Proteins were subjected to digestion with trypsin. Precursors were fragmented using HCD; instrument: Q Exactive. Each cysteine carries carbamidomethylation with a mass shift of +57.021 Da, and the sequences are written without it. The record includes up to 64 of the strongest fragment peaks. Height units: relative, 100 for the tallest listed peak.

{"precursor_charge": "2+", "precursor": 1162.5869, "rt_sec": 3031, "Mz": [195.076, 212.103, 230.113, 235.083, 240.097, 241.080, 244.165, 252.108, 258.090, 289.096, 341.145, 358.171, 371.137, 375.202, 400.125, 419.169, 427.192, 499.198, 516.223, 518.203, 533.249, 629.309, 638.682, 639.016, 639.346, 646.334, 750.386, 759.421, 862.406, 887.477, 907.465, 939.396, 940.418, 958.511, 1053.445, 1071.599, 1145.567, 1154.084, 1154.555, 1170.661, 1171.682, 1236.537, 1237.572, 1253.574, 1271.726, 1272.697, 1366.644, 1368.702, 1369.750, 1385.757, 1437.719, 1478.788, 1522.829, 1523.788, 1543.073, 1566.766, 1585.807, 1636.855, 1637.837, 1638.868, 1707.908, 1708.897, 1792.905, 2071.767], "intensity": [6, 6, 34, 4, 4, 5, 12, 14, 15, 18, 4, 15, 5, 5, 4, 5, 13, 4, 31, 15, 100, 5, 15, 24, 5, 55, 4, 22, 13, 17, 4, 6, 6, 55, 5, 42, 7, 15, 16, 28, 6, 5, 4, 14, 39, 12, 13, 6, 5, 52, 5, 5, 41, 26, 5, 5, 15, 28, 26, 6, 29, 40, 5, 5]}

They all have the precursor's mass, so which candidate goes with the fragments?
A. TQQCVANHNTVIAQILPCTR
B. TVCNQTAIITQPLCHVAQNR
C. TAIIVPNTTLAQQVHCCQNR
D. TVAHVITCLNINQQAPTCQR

A, sequence TQQCVANHNTVIAQILPCTR. The b and y ions that match come to 19 for A, 0 for B, 0 for C and 0 for D.

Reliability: firm, 99%
Fragment assignments: b2-H2O = 212.103; b2 = 230.113; internal NH = 252.108; internal PC = 258.090; internal QC = 289.096; b3-NH3 = 341.145; b3 = 358.171; y3-NH3 = 419.169; y4-NH3 = 516.223; b4 = 518.203; y4 = 533.249; y5-NH3 = 629.309; y5 = 646.334; y6 = 759.421; y7 = 887.477; b8 = 939.396; y8 = 958.511; b9 = 1053.445; y9 = 1071.599; parent-NH3^2 = 1154.084; y10 = 1170.661; b11-NH3 = 1236.537; b11 = 1253.574; y11 = 1271.726; b12 = 1366.644; y12 = 1385.757; y13 = 1522.829; y14 = 1636.855; y15 = 1707.908